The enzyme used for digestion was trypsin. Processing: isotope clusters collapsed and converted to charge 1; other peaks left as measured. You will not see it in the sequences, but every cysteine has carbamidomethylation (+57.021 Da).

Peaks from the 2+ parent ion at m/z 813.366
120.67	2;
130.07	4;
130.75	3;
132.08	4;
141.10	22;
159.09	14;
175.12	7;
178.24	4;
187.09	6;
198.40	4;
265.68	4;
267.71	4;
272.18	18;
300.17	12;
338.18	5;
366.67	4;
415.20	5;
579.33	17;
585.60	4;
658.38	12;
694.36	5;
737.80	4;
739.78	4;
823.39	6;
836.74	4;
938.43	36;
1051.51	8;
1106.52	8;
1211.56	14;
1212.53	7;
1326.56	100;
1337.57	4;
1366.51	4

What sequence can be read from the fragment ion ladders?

Neutral precursor mass: 1624.717 Da, from m/z 813.366 at charge 2+.

Reading the y ions from the C-terminus, with water plus a proton (19.018) as the start:
y1 175.12: +156.10 = R
y2 338.18: +163.06 = Y
y4 579.33: +241.15 = a gap that could be L/I + Q
y5 694.36: +115.03 = D
y6 823.39: +129.03 = E
y7 938.43: +115.04 = D
y8 1051.51: +113.08 = L/I
y9 1211.56: +160.05 = C(+57.02)
Beyond the last y ion, up to the whole peptide (MH+): 414.16 = an unassigned stretch

The b series is read from the N-terminus and starts from a proton (1.007):
b2 300.17: +299.16 = a gap that could be L/I + W
b3 415.20: +115.03 = D

Combined: [gap 299.16]DCLDED[gap 241.15]YR. These steps give only the mass of each gap. L stands for leucine or isoleucine, which have the same mass.

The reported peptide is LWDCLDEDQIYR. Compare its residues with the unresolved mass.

LW accounts for the 299.16 gap (calc. 299.163).
QI accounts for the 241.15 gap (calc. 241.143).
Whole peptide: calculated 1624.719 Da, measured 1624.717.

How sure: 99%
Fragment ions:
| m/z | ion |
|---|---|
| 159.09 | immonium W |
| 175.12 | y1 |
| 272.18 | a2 |
| 300.17 | b2 |
| 338.18 | y2 |
| 415.20 | b3 |
| 579.33 | y4 |
| 694.36 | y5 |
| 823.39 | y6 |
| 938.43 | y7 |
| 1051.51 | y8 |
| 1211.56 | y9 |
| 1326.56 | y10 |